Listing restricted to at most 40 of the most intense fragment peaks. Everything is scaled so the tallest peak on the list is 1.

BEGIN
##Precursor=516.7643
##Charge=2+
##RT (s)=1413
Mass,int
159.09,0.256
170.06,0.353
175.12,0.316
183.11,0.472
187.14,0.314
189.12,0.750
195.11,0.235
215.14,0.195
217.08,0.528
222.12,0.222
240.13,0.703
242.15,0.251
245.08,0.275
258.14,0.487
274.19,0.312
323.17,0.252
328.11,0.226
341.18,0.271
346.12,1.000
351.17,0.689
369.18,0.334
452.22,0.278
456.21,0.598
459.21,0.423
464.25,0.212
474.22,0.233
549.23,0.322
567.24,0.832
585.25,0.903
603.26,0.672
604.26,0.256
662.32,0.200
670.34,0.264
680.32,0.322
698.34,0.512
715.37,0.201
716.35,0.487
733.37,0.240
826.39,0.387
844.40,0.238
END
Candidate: EKTDELQVA [99%]
Mods: none | Chemical formula: C43H73N11O18 | Cleavages seen: 5 of 8 | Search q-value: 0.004 | Species: Madurella mycetomatis | Termini: one end was not made by the enzyme | Stretches of unproven order: E1-K2, T3-D4, V8-A9
Assigned peaks: 189.12 (y(2)) | 258.14 (b(2)) | 474.22 (b(4)) | 603.26 (b(5)) | 716.35 (b(6)) | 844.40 (b(7)) | 240.13 (b(2)-H2O) | 341.18 (b(3)-H2O) | 456.21 (b(4)-H2O) | 585.25 (b(5)-H2O) | 698.34 (b(6)-H2O) | 826.39 (b(7)-H2O) | 328.11 (int(TDE-H2O)) | 346.12 (int(TDE)) | 459.21 (int(TDEL))

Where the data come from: Organism of origin: Madurella mycetomatis. Proteolysis was carried out with trypsin. The peptide ions were fragmented by HCD; the mass spectrometer was Q Exactive.